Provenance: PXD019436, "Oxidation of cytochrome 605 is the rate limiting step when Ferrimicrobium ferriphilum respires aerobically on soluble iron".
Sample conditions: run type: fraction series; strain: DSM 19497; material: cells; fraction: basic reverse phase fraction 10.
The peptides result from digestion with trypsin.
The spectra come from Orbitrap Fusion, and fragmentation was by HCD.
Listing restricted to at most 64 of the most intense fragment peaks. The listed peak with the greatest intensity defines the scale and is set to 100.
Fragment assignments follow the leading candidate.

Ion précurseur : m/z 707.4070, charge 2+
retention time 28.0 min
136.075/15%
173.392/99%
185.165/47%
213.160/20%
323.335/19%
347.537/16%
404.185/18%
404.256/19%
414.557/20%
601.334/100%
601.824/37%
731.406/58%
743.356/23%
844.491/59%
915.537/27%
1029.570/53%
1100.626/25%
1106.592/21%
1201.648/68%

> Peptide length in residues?
Number of residues: 13.

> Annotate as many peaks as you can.
731.406	y6
844.491	y7
915.537	y8
1029.570	y9
1100.626	y10
1201.648	y11
601.334	y11²⁺
213.160	b2
185.165	a2

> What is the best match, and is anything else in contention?
LVTANAIADKLER
Posterior probability: 0.99

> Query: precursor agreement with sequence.
Since the calculated m/z is 707.4066, the error works out to +0.5 ppm.

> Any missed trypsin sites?
The chain stayed uncut after K10, which makes 1.

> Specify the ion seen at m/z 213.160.
For m/z 213.160, the assignment is b2: the first 2 residues (LV), charge 1+.